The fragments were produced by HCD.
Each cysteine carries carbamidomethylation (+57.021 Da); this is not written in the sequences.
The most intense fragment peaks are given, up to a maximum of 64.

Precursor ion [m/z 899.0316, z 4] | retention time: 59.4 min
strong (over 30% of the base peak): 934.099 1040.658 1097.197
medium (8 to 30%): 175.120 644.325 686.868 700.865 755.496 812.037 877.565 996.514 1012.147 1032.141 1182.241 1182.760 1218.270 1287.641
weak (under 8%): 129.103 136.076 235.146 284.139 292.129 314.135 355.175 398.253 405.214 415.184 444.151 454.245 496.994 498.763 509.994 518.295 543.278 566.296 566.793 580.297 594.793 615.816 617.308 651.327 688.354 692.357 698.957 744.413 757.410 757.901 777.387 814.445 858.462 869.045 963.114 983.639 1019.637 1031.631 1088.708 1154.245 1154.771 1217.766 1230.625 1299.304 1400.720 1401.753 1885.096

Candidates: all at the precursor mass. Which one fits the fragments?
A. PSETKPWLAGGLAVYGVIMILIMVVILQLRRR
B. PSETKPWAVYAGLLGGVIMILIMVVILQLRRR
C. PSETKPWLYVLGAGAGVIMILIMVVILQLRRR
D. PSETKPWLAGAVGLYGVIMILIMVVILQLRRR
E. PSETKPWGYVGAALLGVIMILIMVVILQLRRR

B fits best.

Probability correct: 0.99
Peak assignments: 1040.658 = y18++; 1097.197 = y19++; 934.099 = y15++; 1012.147 = y17++; 644.325 = b12++; 877.565 = y14++; 996.514 = b9; 1182.241 = y21++; 812.037 = y13++; 1287.641 = b12; 175.120 = y1; 700.865 = b13++; 1032.141 = y18-NH3++; 755.496 = y12++; 543.278 = b5; 1400.720 = b13; 136.076 = imm. Y; 355.175 = int(PWA); 983.639 = y16++; 454.245 = int(PWAV); 757.410 = b14++; 698.957 = y11++; 869.045 = y14-NH3++; 1217.766 = y22++; 405.214 = int(AVYA); 615.816 = b11++; 692.357 = b13-NH3++; 1299.304 = y23++; 1230.625 = b11; 498.763 = b9++; 292.129 = int(YAG); 580.297 = b10++; 314.135 = b3; 284.139 = int(PW); 398.253 = int(QLR); 617.308 = int(PWAVY); 415.184 = b4